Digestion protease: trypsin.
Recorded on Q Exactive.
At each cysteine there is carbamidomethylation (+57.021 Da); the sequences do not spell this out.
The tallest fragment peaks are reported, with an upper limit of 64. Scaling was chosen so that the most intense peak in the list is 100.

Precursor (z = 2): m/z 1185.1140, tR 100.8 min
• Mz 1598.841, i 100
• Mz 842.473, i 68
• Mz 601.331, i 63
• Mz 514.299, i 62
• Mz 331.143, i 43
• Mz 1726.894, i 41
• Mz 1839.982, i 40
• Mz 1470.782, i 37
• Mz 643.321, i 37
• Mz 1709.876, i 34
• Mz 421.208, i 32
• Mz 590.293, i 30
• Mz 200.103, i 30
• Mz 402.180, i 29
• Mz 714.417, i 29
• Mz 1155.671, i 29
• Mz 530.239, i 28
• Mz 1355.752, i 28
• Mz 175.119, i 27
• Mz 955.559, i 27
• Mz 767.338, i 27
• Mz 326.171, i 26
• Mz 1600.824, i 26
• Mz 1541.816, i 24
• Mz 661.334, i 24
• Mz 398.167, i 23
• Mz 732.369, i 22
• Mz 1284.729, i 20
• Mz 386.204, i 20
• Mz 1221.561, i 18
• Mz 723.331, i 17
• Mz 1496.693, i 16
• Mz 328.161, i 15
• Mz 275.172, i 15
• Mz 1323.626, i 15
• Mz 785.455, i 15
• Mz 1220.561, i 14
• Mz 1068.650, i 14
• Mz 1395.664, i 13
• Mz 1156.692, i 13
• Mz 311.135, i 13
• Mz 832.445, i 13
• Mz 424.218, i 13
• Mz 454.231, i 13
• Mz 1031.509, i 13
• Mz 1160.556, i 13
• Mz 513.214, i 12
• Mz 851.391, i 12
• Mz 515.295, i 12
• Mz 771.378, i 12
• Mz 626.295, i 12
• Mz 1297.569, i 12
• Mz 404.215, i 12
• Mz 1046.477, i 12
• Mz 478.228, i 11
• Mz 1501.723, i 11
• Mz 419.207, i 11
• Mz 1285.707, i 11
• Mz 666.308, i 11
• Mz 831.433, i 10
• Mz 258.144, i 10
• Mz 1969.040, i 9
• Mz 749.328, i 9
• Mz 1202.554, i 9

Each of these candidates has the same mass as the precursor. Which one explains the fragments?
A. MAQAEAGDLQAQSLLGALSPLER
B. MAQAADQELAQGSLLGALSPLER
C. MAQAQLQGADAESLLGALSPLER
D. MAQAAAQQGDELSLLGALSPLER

Selected: C, MAQAQLQGADAESLLGALSPLER. How many b and y ions match? 11 for A, 11 for B, 20 for C and 11 for D.

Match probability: 99%
Peak labels:
- 175.119: y(1)
- 514.299: y(4)
- 601.331: y(5)
- 714.417: y(6)
- 785.455: y(7)
- 842.473: y(8)
- 955.559: y(9)
- 1068.650: y(10)
- 1155.671: y(11)
- 1355.752: y(13)
- 1470.782: y(14)
- 1541.816: y(15)
- 1598.841: y(16)
- 1726.894: y(17)
- 1839.982: y(18)
- 331.143: b(3)
- 402.180: b(4)
- 530.239: b(5)
- 643.321: b(6)
- 771.378: b(7)
- 1709.876: y(17)-NH3
- 513.214: b(5)-NH3
- 626.295: b(6)-NH3
- 200.103: AQ internal
- 328.161: QAQ internal
Apparently also in the isolation window: ASMGPPPEPPTSAPDGQPLDLTAYEAEVAAWEQK (3+), giving y(2) 275.172, y(3) 404.215, y(4) 590.293, y(5) 661.334, y(6) 732.369, b(8) 767.338, y(7) 831.433, y(10) 1160.556, b(13) 1220.561, y(11) 1323.626